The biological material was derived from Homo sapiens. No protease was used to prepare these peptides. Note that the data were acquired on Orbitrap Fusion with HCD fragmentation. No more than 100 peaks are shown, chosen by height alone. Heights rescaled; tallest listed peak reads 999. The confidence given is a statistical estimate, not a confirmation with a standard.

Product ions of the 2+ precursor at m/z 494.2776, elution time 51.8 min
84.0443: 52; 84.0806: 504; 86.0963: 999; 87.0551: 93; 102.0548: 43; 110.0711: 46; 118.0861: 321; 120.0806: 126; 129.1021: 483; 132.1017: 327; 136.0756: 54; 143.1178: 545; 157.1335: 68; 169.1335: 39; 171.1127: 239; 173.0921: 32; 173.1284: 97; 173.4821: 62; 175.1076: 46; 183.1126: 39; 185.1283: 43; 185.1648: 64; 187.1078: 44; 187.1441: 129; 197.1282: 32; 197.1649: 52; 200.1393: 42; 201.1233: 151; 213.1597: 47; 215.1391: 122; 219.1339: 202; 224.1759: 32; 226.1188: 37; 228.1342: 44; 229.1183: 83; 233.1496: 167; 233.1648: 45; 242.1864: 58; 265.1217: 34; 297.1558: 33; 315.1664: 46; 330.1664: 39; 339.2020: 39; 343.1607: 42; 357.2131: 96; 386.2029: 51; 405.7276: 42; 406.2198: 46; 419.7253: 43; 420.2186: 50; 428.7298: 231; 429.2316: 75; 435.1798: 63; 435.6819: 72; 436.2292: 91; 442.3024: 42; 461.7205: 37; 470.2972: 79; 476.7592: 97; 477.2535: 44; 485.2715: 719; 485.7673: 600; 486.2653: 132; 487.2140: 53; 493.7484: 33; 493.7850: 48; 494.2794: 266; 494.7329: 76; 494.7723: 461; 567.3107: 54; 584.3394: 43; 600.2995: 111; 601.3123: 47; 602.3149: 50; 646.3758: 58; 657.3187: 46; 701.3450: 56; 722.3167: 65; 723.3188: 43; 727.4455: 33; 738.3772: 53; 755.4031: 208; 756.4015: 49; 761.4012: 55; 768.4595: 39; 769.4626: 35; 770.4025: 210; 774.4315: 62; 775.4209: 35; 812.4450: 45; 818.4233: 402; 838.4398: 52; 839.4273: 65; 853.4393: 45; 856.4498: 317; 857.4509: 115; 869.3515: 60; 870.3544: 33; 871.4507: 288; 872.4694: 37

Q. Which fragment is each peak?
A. 132.1017 = y1 +L, 233.1496 = y2 +T, 242.1864 = b2 +KL, 357.2131 = b3 +D, 470.2972 = b4 +L, 584.3394 = b5 +N, 755.4031 = b7 +GN, 856.4498 = b8 +T, 428.7298 = b8²⁺, 215.1391 = y2-H2O, 330.1664 = y3-NH3, 386.2029 = y4-H2O, 224.1759 = b2-H2O, 339.2020 = b3-H2O, 567.3107 = b5-NH3, 738.3772 = b7-NH3, 838.4398 = b8-H2O, 839.4273 = b8-NH3, 419.7253 = b8-H2O²⁺, 420.2186 = b8-NH3²⁺, 442.3024 = a4, 485.2715 = p-H2O²⁺, 494.2794 = p²⁺, 343.1607 = int(DLN), 84.0806 = imm K-NH3, 86.0963 = imm L/I, 87.0551 = imm N, 429.2316 = b8²⁺ iso1, 756.4015 = b7 iso1, 857.4509 = b8 iso1

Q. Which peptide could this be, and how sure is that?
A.
  KLDLNGNTL: confident, 99%

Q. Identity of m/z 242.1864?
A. The ion b2 accounts for m/z 242.1864: the first 2 residues (KL), charge 1+.

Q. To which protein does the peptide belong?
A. Ran GTPase-activating protein 1 (RANGAP1, P46060), residues 325 to 333.

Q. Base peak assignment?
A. The ion imm L/I gives the peak at m/z 86.0963; it corresponds to the immonium ion of leucine or isoleucine.